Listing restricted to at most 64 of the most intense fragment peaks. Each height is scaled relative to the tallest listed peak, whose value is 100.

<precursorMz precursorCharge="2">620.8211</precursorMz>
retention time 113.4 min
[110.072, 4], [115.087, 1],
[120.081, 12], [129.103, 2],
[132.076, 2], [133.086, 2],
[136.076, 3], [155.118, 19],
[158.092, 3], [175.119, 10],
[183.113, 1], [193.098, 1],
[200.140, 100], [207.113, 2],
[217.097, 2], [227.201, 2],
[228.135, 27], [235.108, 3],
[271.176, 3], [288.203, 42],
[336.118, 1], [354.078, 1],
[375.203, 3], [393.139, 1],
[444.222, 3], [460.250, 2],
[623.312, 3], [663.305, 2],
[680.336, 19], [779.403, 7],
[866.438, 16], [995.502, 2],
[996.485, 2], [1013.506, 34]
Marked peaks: y1 +R at 175.12 | y2 +L at 288.20 | y4 +GD at 460.25 | y5 +Y at 623.31 | y6 +G at 680.34 | y7 +V at 779.40 | y8 +S at 866.44 | y9 +F at 1013.51 | b2 +(cam)-GI at 228.14 | b3 +F at 375.20 | y1-NH3 at 158.09 | y2-NH3 at 271.18 | y6-NH3 at 663.31 | y9-H2O at 995.50 | y9-NH3 at 996.49 | b4-H2O at 444.22 | a2 at 200.14 | internal FS-CO at 207.11 | internal FS-H2O at 217.10 | internal FS at 235.11 | internal YGD at 336.12 | internal GYGD at 393.14 | Imm-F at 120.08 | Imm-Y at 136.08
Hits:
#1 (cam)-GIFSVGYGDLR | 70%
Precursor neutral mass: 1239.628 Da

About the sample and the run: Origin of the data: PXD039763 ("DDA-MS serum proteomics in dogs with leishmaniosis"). Sample organism: Canis lupus familiaris. Serum from healthy and Leishmania-infected dogs was pooled and processed by enrichment and fractionation to build a DDA spectral library for later SWATH-MS. Pooled serum digested with trypsin, optionally ProteoMiner-enriched or SCX-fractionated (100, 200, 400 mM NH4HCO3); iRT peptides added; nanoLC 120 min gradient, Q Exactive Plus DDA Top10. Recorded for this sample: material: serum; extract: SCX elution 100 mM NH4HCO3. Enzyme used for proteolysis: trypsin.